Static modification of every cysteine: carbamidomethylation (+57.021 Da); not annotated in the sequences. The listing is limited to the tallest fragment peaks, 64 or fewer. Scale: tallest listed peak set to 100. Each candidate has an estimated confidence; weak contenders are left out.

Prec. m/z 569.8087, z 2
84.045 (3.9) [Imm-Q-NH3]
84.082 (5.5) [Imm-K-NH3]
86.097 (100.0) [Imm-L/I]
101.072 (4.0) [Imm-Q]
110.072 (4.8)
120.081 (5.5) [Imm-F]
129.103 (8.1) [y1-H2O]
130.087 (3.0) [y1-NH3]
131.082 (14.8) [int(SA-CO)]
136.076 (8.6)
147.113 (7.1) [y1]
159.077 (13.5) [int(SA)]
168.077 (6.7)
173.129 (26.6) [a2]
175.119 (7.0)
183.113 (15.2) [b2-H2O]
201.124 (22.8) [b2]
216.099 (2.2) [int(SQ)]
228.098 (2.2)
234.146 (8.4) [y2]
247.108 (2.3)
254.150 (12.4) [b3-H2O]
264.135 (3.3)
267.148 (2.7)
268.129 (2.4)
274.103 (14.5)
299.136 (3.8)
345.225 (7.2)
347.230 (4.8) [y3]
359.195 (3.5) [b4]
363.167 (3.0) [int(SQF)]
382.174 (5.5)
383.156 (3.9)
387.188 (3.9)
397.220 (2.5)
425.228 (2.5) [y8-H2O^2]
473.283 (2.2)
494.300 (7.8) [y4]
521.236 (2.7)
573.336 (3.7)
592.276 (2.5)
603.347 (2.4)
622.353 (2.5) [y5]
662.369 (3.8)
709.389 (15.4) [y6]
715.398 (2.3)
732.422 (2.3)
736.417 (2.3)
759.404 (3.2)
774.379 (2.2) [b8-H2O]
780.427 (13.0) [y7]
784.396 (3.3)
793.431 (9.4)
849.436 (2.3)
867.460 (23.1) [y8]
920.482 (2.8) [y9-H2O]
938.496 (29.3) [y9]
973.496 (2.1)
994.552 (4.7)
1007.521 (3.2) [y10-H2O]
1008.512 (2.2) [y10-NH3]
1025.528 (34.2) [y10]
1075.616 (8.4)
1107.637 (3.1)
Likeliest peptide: ISASASQFISK
Conf.: 0.99
PTMs: none
Molecular formula: C50H83N13O17
Share of listed intensity explained: 74%
Bond coverage: 10 of 10
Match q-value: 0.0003
Taxon: Enterobacter cloacae
Measured neutral mass: 1137.603 Da
Residues the ladder does not order: none

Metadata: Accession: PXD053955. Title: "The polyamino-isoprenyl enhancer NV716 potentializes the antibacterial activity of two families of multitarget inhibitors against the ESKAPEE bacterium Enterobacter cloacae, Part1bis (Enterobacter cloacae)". The material is from Enterobacter cloacae. Experimental condition: strain: ATCC 23355; material: cell lysate; extract: streptavidin enrichment of click-labelled proteins. Digestion of the proteins employed trypsin. Spectra were acquired on Q Exactive Plus. Fragment peaks have been charge-reduced to 1+ wherever their charge could be determined.